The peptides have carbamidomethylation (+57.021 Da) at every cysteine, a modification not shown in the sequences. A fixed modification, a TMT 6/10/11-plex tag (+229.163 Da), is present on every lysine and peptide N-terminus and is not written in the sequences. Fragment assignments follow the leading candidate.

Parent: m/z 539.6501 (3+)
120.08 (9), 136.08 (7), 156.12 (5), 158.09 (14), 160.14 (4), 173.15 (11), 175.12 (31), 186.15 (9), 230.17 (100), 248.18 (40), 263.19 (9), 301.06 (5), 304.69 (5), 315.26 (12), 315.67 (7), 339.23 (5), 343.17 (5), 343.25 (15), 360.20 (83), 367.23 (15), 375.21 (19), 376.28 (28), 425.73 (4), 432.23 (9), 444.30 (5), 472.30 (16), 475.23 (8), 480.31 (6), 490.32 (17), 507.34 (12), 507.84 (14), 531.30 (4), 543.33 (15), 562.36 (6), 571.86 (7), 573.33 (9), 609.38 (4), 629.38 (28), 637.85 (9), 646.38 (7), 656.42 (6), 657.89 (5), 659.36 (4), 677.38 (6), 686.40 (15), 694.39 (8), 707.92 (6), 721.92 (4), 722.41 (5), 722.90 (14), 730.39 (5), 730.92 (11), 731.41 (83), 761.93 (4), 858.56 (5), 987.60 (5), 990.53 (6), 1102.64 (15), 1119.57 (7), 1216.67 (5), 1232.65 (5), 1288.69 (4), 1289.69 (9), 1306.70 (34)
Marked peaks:
ion	m/z
y1	175.12
y4	360.20
y5	475.23
y9^2+	573.33
y10^2+	637.85
b1	343.25
b2	472.30
b3	543.33
b4	656.42
b5^2+	507.34
b6^2+	571.86
b7^2+	629.38
b8^2+	657.89
b9^2+	686.40
b10^2+	721.92
y1-17	158.09
y4-17	343.17
a1	315.26
a2	444.30
int(KEN(+0.98)G)	659.36
tag ion	230.17
b5^2+ 13C	507.84
Suggested sequence: LEALKEN(+0.98)GGAR, probability 99%
Mods: deamidation on N7
Molecular formula: C64[13C]8H123N17[15N]2O22
Calculated monoisotopic mass: 1615.9299 Da
Explained intensity: 47%
Protein: Apolipoprotein A-I (APOA1, P02647)
Protein positions: 202-212
Taxon: Homo sapiens
Neutral mass: 1615.928 Da
Order not fixed by the main ion series: none

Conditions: The sample was taken from Homo sapiens. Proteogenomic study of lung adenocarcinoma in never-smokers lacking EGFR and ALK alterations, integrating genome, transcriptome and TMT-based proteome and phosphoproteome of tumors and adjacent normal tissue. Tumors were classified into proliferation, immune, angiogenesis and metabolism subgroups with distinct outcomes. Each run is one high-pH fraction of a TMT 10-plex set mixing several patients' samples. Conditions of this sample: material: lung tissue; clinical group: never-smoker lung adenocarcinoma without EGFR or ALK alteration; extract: tryptic peptides, high-pH reversed-phase fraction, global proteome; fraction: 1. Digestion of the proteins employed trypsin. Instrument: Q Exactive; fragmentation: HCD.